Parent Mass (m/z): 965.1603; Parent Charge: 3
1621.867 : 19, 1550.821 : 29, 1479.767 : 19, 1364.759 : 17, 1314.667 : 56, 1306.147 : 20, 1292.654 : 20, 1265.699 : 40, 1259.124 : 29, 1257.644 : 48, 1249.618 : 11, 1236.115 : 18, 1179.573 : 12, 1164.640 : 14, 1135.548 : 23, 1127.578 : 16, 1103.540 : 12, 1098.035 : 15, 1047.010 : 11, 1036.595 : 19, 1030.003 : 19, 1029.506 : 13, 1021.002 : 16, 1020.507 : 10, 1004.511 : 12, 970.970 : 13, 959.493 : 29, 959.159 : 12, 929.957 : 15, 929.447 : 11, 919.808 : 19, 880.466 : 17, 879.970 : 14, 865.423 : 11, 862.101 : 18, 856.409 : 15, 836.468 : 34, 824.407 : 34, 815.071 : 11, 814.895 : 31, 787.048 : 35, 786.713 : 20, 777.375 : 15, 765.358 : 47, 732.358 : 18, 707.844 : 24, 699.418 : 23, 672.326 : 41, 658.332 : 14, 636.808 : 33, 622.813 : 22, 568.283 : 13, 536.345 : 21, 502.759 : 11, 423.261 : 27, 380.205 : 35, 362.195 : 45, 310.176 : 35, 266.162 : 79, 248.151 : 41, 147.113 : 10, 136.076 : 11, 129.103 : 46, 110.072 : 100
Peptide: HKNPYHNLMHAADVTQTVHYLLYK [confident, 99%]
Mods: none
Theoretical neutral mass: 2892.4494 Da
Precursor mass error: +3.4 ppm
Backbone bonds with an ion: 19 of 23
From protein: Dual specificity calcium/calmodulin-dependent 3',5'-cyclic nucleotide phosphodiesterase 1C (PDE1C, Q14123)
Protein positions: 223-246
Measured neutral mass: 2892.459 Da
Stretches of unproven order: H1-K2, P4-Y5, N7-L8, T17-V18
Labelled peaks: 147.113: y1, 310.176: y2, 423.261: y3, 536.345: y4, 699.418: y5, 836.468: y6, 1036.595: y8, 1164.640: y9, 1265.699: y10, 1364.759: y11, 1550.821: y13, 1621.867: y14, 879.970: y15^2+, 1127.578: y19^2+, 1257.644: y21^2+, 1314.667: y22^2+, 266.162: b2, 380.205: b3, 777.375: b6, 1004.511: b8, 502.759: b8^2+, 1135.548: b9, 568.283: b9^2+, 636.808: b10^2+, 672.326: b11^2+, 707.844: b12^2+, 765.358: b13^2+, 814.895: b14^2+, 865.423: b15^2+, 929.447: b16^2+, 1029.506: b18^2+, 1098.035: b19^2+, 1179.573: b20^2+, 1236.115: b21^2+, 1292.654: b22^2+, 129.103: y1-H2O, 1306.147: y22-NH3^2+, 248.151: b2-H2O, 362.195: b3-H2O, 856.409: b15-H2O^2+, 970.970: b17-H2O^2+, 1020.507: b18-H2O^2+, 1021.002: b18-NH3^2+, 959.159: parent-H2O^3+, 959.493: parent-NH3^3+, 110.072: imm. H, 136.076: imm. Y, 880.466: y15^2+ M+1, 929.957: b16^2+ M+1, 1030.003: b18^2+ M+1

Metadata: organism=Homo sapiens. Proteolysis was carried out with trypsin. Fragmentation | HCD.